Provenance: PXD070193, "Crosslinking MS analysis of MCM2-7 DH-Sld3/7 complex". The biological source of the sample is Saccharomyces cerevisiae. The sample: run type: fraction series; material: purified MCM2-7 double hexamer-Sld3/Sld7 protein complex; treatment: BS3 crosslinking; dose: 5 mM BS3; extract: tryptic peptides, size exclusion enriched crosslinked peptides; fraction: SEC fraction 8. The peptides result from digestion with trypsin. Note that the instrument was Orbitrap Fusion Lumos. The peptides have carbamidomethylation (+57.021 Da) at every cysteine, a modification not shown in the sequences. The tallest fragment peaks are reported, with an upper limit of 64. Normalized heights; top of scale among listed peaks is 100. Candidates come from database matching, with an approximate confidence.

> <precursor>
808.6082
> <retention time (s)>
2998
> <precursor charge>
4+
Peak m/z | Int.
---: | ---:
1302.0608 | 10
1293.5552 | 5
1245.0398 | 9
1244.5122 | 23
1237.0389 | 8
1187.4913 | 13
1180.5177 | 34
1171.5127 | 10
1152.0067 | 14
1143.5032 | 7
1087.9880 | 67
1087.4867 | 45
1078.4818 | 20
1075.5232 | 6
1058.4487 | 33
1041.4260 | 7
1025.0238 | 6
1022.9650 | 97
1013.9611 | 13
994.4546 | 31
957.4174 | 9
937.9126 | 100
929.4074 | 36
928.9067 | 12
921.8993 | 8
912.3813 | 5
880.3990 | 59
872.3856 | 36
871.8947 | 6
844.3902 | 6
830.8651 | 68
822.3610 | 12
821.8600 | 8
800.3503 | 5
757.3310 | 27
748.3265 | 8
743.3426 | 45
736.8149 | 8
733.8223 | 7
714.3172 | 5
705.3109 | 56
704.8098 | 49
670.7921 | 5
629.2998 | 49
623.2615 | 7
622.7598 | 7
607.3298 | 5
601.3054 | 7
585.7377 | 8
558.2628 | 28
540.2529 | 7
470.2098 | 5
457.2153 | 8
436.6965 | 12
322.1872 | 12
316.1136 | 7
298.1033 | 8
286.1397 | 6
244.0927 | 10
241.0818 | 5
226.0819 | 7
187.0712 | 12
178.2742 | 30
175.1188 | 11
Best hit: REGNTANEGEEGLDVFSW[+15.9949]TEEEEREFR (prob. 0.65)
Precursor neutral mass: 3230.404 Da
Matched peaks: 175.1188 y1; 187.0712 int EG; 226.0819 int NE-H2O; 244.0927 int NE; 286.1397 int GLD; 298.1033 int EGE-H2O; 316.1136 int EGE; 322.1872 y2; 436.6965 b8^2; 457.2153 b4; 540.2529 b5-H2O; 558.2628 b5; 585.7377 b11-NH3^2; 601.3054 a6; 607.3298 y4; 622.7598 b12^2; 623.2615 b12^2+i; 629.2998 b6; 670.7921 b13-NH3^2; 704.8098 y10-H2O^2; 705.3109 y10-H2O^2+i; 736.8149 b14^2; 743.3426 b7; 748.3265 y11-H2O^2; 757.3310 y11^2; 821.8600 y12-H2O^2; 822.3610 y12-H2O^2+i; 830.8651 y12^2; 844.3902 a8; 872.3856 b8; 880.3990 y13^2; 912.3813 b9-NH3; 928.9067 y14-H2O^2; 929.4074 b9; 937.9126 y14^2; 994.4546 y7; 1013.9611 y16-H2O^2; 1022.9650 y16^2; 1041.4260 b10-NH3; 1058.4487 b10; 1078.4818 y17-H2O^2; 1087.4867 y17^2; 1087.9880 y17^2+i; 1143.5032 y18-NH3^2; 1152.0067 y18^2; 1171.5127 y19-H2O^2; 1180.5177 y19^2; 1187.4913 b11; 1244.5122 b12; 1245.0398 y20^2; 1293.5552 y21-NH3^2; 1302.0608 y21^2